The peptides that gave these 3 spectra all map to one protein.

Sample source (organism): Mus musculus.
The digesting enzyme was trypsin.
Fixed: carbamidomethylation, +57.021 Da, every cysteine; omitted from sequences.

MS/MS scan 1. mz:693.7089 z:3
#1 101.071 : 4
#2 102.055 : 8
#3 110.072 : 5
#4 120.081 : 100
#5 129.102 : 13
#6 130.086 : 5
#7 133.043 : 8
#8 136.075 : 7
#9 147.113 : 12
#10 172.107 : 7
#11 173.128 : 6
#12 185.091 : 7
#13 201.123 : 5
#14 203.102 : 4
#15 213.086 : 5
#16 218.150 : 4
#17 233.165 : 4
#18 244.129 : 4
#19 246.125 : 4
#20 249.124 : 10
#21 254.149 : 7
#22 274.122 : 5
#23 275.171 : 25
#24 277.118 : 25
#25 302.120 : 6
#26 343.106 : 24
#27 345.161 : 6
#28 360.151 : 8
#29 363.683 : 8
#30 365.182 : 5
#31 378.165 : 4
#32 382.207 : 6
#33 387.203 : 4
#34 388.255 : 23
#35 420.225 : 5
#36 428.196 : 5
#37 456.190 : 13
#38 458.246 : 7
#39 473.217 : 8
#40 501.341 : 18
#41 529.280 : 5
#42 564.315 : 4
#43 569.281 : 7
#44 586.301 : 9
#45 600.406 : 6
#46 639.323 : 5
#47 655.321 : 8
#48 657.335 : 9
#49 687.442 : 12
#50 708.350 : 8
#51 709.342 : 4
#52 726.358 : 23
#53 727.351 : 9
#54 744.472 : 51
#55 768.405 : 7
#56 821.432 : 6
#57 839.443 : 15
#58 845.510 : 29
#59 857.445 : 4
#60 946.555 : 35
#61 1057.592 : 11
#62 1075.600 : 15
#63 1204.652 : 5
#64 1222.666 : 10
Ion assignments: y1 +K (147.113) | y2 +A (218.150) | y3 +G (275.171) | y4 +L (388.255) | y5 +L (501.341) | y6 +V (600.406) | y7 +S (687.442) | y9 +TG (845.510) | y10 +T (946.555) | y11 +E (1075.600) | y12 +F (1222.666) | b4 (473.217) | b5 +L (586.301) | b6 +A (657.335) | y1-H2O (129.102) | y1-NH3 (130.086) | y2-NH3 (201.123) | y11-H2O (1057.592) | y12-H2O (1204.652) | b3-NH3 (343.106) | b4-NH3 (456.190) | b6-H2O (639.323) | b7-H2O (726.358) | b8-H2O (839.443) | a1 (101.071) | a2 (172.107) | internal-TT-H2O (185.091) | internal-TT (203.102) | internal-GSV (244.129) | internal-CI-CO (246.125) | internal-FE-CO (249.124) | internal-CI (274.122) | internal-FE (277.118) | internal-ACI (345.161) | internal-FET (378.165) | internal-CIL (387.203) | internal-ACIL (458.246) | E immonium (102.055) | F immonium (120.081) | C(cam) immonium (133.043)
Best hit: QACILASIFETTGSVLLGAK
Confidence: secure, 99%
Alternative assignments: none found

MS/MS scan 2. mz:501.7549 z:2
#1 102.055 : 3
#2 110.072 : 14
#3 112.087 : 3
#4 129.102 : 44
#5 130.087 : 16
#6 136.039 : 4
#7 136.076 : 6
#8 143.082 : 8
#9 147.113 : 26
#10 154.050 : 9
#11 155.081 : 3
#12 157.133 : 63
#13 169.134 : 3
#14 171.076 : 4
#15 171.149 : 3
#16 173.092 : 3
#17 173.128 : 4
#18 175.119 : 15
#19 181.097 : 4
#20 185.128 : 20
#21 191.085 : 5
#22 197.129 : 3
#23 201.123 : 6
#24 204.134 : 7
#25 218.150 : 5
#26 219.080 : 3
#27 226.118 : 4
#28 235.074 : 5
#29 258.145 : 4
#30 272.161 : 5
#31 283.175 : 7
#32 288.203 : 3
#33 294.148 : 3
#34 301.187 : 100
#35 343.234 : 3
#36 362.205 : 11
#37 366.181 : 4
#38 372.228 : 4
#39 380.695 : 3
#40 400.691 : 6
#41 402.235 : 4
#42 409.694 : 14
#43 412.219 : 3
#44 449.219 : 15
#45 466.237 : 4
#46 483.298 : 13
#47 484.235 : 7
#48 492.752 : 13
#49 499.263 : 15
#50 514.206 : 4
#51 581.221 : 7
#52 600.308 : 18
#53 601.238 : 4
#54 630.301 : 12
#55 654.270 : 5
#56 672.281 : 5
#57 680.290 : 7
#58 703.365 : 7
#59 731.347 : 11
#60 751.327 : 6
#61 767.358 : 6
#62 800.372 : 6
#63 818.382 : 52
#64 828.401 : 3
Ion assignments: y1 +K (147.113) | y2 +A (218.150) | y4 +GS (362.205) | y5 +H (499.263) | y6 +T (600.308) | y7 +M (731.347) | y7++ (366.181) | y8 +S (818.382) | y8++ (409.694) | y9++ +L (466.237) | b2 +AL (185.128) | b3 +S (272.161) | y1-H2O (129.102) | y1-NH3 (130.087) | y2-NH3 (201.123) | y8-H2O (800.372) | y8-H2O++ (400.691) | a2 (157.133) | precursor-H2O++ (492.752) | internal-SM-CO (191.085) | internal-SM (219.080) | H immonium (110.072)
Best hit: ALSMTHGSAK
Confidence: secure, 99%
Alternative assignments: none found

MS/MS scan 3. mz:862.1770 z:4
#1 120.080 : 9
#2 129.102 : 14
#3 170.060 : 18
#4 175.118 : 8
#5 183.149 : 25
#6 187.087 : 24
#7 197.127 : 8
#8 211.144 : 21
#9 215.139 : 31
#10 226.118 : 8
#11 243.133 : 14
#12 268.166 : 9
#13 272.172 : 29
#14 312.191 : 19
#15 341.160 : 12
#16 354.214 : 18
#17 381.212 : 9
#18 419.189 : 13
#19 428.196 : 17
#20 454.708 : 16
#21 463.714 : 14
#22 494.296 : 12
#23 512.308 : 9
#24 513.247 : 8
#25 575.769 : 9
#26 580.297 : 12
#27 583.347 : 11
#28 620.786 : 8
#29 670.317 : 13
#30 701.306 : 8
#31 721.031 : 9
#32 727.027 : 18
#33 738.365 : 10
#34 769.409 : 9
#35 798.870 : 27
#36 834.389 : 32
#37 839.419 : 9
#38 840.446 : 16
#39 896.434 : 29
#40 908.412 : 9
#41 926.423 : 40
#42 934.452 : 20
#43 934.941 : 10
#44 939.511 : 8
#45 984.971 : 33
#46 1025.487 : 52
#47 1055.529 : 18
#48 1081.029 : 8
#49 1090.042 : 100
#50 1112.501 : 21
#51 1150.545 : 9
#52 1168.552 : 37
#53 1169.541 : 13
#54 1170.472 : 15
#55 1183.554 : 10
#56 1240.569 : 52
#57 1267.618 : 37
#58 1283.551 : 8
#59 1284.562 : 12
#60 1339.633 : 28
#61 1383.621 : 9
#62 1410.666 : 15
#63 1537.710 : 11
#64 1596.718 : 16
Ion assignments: y1 +R (175.118) | y2 +P (272.172) | y5 +GNH (580.297) | y7 +SA (738.365) | y8 +T (839.419) | y9 +G (896.434) | y10 +E (1025.487) | y10++ (513.247) | y11 +S (1112.501) | y12 +A (1183.554) | y13 +G (1240.569) | y13++ (620.786) | y14 +V (1339.633) | y14++ (670.317) | y15 +A (1410.666) | y17 +GE (1596.718) | y17++ (798.870) | y18++ +A (834.389) | y20++ +SL (934.452) | y21++ +T (984.971) | y23++ +PL (1090.042) | y23+++ (727.027) | b2 +EL (243.133) | b12 (1168.552) | b13 +V (1267.618) | y23-H2O++ (1081.029) | b12-H2O (1150.545) | b12-H2O++ (575.769) | a2 (215.139) | a3 (312.191) | internal-LP-CO (183.149) | internal-VP (197.127) | internal-LP (211.144) | internal-PGA (226.118) | internal-LPG (268.166) | internal-PGAK (354.214) | internal-PLTSL (512.308) | internal-PLTSLA (583.347)
Best hit: ELPGAKPSDDSAVPLTSLAGEAVGASEGTSAGNHPR
Confidence: secure, 99%
Alternative assignments: none found

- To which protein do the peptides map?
  Sodium-dependent phosphate transporter 2 (Slc20a2, Q80UP8).

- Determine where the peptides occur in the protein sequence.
  QACILASIFETTGSVLLGAK (46-65), ELPGAKPSDDSAVPLTSLAGEAVGASEGTSAGNHPR (273-308), ALSMTHGSAK (314-323).

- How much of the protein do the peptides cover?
  10% of the sequence (66 out of 656 residues).